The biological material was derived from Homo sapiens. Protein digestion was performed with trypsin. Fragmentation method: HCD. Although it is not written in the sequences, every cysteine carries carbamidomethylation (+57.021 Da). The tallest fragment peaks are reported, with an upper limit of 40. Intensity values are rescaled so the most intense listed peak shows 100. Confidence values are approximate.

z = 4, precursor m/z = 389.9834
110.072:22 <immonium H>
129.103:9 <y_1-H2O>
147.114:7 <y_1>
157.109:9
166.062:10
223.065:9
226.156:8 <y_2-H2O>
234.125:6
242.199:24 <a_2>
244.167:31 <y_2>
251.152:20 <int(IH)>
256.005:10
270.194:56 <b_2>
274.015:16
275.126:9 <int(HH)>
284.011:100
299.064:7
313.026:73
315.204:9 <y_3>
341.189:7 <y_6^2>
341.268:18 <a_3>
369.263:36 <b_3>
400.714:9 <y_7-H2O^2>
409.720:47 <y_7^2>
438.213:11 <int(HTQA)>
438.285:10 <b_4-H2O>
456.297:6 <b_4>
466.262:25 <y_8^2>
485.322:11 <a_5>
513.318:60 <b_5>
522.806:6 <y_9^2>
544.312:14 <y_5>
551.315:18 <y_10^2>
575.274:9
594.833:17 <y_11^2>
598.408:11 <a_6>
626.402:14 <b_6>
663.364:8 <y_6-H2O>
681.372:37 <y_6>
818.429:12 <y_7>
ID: RIVSGIIHHTQAPK
Chance of being right: 99%
Formula: C69H117N23O18 | Precursor error: +6.3 ppm | Share of listed intensity explained: 70% | Source protein: Myotubularin-related protein 12 (MTMR12, Q9C0I1) | Observed mass: 1555.904 Da